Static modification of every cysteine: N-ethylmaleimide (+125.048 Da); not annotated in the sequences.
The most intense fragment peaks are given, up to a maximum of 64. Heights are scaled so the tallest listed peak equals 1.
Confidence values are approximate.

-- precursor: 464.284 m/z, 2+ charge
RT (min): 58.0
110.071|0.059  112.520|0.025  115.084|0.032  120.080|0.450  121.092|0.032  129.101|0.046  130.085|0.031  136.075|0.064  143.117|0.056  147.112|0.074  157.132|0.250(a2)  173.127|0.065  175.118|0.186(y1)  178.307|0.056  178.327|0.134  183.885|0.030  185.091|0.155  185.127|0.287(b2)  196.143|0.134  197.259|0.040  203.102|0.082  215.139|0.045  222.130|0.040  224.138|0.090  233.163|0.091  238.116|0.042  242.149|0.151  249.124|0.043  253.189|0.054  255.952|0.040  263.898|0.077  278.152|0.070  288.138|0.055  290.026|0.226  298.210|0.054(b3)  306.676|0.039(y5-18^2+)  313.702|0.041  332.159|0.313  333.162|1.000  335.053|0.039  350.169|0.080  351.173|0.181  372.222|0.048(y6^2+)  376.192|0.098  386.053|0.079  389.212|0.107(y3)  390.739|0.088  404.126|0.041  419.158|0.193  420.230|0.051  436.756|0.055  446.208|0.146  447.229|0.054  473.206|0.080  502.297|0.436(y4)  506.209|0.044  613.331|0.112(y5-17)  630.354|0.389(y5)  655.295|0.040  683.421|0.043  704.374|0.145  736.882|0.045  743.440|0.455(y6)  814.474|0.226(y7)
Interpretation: LALQLVDR (0.99)
Mods: none
Matched intensity: 32%
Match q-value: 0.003
Order not fixed by the main ion series: V6-D7

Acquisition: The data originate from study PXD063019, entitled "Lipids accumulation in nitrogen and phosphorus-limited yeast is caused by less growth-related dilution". The study covers Yarrowia lipolytica and Rhodotorula toruloides. Experimental condition: strain: IFO0880; material: cells; method: label-free data-dependent acquisition, Orbitrap Fusion Lumos. Proteolysis: trypsin. Ion dissociation was performed by HCD.